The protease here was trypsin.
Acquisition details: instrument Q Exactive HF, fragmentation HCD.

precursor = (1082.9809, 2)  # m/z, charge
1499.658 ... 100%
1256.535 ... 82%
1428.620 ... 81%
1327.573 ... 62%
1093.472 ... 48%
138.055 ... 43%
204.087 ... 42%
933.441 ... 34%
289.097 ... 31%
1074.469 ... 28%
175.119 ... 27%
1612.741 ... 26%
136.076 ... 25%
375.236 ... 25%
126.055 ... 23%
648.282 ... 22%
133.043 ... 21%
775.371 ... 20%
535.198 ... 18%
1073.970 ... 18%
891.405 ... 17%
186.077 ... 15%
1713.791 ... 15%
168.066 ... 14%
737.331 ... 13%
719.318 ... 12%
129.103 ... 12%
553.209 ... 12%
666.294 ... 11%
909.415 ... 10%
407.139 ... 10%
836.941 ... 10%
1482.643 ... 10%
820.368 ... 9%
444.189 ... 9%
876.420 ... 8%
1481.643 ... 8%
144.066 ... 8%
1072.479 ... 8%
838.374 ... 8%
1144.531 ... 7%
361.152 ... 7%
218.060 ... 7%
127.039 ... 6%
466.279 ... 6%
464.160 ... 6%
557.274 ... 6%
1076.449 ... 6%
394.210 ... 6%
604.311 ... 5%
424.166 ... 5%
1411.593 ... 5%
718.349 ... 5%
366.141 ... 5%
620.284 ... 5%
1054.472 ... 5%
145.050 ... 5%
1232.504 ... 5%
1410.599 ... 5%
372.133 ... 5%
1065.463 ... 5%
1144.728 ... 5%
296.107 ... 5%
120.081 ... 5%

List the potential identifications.
AGC(cam)YTIATAYC(cam)GTGNNDSIR 0.99

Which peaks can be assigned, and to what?
y1 +R = 175.12, y3 +SI = 375.24, y5 +ND = 604.31, y6 +N = 718.35, y7 +G = 775.37, y8 +T = 876.42, y9 +G = 933.44, y10 +C(cam) = 1093.47, y11 +Y = 1256.54, y12 +A = 1327.57, y13 +T = 1428.62, y14 +A = 1499.66, y15 +I = 1612.74, y16 +T = 1713.79, b3 +AGC(cam) = 289.10, b5 +YT = 553.21, b6 +I = 666.29, b7 +A = 737.33, b8 +T = 838.37, b9 +A = 909.42, b10 +Y = 1072.48, b11 +C(cam) = 1232.50, y10-NH3 = 1076.45, y13-H2O = 1410.60, y13-NH3 = 1411.59, y14-H2O = 1481.64, y14-NH3 = 1482.64, b5-H2O = 535.20, b6-H2O = 648.28, b7-H2O = 719.32, b8-H2O = 820.37, b9-H2O = 891.41, b10-H2O = 1054.47, precursor-H2O^2 = 1073.97, precursor-NH3^2 = 1074.47, internal GC(cam) = 218.06, imm. C(cam) = 133.04, imm. Y = 136.08